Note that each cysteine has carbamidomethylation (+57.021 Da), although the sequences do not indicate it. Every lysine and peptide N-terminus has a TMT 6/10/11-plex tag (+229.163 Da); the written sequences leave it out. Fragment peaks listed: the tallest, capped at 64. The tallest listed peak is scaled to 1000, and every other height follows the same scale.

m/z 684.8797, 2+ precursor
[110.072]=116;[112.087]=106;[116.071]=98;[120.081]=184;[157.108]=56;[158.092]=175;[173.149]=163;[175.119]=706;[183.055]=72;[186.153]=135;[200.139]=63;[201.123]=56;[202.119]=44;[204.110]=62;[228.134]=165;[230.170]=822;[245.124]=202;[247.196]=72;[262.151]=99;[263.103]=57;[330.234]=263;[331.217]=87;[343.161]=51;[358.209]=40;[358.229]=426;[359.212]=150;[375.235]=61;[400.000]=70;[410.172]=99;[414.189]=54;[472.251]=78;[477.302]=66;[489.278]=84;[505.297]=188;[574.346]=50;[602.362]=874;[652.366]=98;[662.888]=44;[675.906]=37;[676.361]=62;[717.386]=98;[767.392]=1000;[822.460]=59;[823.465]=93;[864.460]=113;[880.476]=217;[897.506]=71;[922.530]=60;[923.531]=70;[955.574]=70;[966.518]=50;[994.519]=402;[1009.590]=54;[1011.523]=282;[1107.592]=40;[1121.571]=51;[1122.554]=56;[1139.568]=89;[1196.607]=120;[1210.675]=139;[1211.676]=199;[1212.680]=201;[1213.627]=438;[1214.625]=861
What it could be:
* QFFDINISR	firm, 99%
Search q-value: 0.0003; From protein: mRNA-capping enzyme (Rngtt, A6IIL7); Location: 414-422; Species: Rattus norvegicus; Neutral mass: 1367.745 Da; Residues the ladder does not order: none
Fragment assignments: 112.087 is immonium R-NH3, 120.081 is immonium F, 157.108 is y1-H2O, 158.092 is y1-NH3, 175.119 is y1, 200.139 is int(IN-CO), 201.123 is int(IS), 228.134 is int(IN), 230.170 is cleaved tag, 245.124 is y2-NH3, 262.151 is y2, 263.103 is int(FD), 330.234 is a1, 343.161 is int(DIN), 358.209 is y3-NH3, 358.229 is b1, 375.235 is y3, 410.172 is int(FFD), 472.251 is y4-NH3, 477.302 is a2, 489.278 is y4, 505.297 is b2, 602.362 is y5, 652.366 is b3, 676.361 is parent-NH3(2+), 717.386 is y6, 767.392 is b4, 864.460 is y7, 880.476 is b5, 966.518 is a6, 994.519 is b6, 1011.523 is y8

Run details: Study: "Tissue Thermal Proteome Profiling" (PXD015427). Sample organism: Rattus norvegicus. Enzyme: trypsin. The instrument in this experiment was Q Exactive; ions were fragmented by HCD.